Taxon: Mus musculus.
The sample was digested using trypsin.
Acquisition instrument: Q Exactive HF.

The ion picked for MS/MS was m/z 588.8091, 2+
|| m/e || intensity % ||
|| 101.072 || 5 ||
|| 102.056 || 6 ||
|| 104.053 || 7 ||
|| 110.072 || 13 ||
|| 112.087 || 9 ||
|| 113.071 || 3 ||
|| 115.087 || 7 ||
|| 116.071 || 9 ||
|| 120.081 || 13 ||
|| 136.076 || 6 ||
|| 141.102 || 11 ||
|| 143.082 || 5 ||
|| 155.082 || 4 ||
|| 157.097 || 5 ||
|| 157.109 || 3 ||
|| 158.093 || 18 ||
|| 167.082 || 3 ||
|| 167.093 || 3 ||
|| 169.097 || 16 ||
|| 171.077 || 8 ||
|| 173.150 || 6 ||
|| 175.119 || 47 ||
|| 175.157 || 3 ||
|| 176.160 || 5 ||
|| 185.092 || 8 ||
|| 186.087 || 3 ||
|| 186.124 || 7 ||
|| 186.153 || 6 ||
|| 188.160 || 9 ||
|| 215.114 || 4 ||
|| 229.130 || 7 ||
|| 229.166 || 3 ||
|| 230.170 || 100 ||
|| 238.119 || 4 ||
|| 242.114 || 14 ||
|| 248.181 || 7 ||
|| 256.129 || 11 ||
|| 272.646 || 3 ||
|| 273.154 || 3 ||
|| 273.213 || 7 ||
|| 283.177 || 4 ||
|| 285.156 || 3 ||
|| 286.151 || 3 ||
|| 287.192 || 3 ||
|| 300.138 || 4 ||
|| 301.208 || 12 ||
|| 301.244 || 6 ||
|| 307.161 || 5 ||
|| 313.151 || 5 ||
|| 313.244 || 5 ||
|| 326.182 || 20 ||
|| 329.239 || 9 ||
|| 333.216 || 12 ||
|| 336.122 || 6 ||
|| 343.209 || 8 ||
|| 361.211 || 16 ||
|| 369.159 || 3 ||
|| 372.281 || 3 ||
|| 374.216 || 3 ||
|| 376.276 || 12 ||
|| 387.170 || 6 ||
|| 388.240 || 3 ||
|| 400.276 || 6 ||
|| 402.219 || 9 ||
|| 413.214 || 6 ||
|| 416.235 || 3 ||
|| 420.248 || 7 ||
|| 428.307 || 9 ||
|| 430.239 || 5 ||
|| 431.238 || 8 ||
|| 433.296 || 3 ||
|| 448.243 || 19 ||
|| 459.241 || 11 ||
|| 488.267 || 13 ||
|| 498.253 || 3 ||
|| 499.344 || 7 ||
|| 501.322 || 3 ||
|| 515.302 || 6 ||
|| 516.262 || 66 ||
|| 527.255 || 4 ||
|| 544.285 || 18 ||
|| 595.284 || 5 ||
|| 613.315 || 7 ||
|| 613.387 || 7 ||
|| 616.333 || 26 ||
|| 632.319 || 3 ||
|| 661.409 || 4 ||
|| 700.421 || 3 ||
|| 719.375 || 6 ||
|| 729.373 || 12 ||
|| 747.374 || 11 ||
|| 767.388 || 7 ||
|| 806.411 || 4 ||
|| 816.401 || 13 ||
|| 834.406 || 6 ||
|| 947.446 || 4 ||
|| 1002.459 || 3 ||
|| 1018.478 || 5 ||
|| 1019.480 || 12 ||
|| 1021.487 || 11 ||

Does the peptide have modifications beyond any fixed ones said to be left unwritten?
Yes, the peptide carries a TMT 6/10/11-plex tag on the N-terminus.

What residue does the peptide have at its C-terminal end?
It is arginine (R).

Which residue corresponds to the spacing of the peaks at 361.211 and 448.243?
The gap comes to 87.032. The residue that fits is serine (S), residue mass 87.032.

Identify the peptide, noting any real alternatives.
(+229.16)-MSPAMSPAR (confidence 99%)

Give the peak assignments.
- Imm-M, 104.053
- Imm-R-NH3, 112.087
- y1-H2O, 157.109
- y1-NH3, 158.093
- y1, 175.119
- y2-NH3, 229.130
- whole tag, 230.170
- int SPA-H2O, 238.119
- int SPA, 256.129
- int PAM, 300.138
- y3-NH3, 326.182
- a1, 333.216
- y3, 343.209
- b1, 361.211
- int SPAM, 387.170
- y4-NH3, 413.214
- a2, 420.248
- y4, 430.239
- b2, 448.243
- b4, 616.333
- y6, 632.319
- a5, 719.375
- y7, 729.373
- b5, 747.374
- a6, 806.411
- y8, 816.401
- b6, 834.406

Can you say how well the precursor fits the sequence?
+3.6 ppm, based on a calculated m/z of 588.8070.

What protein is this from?
Titin (Ttn, A2ASS6), residues 1419 to 1427.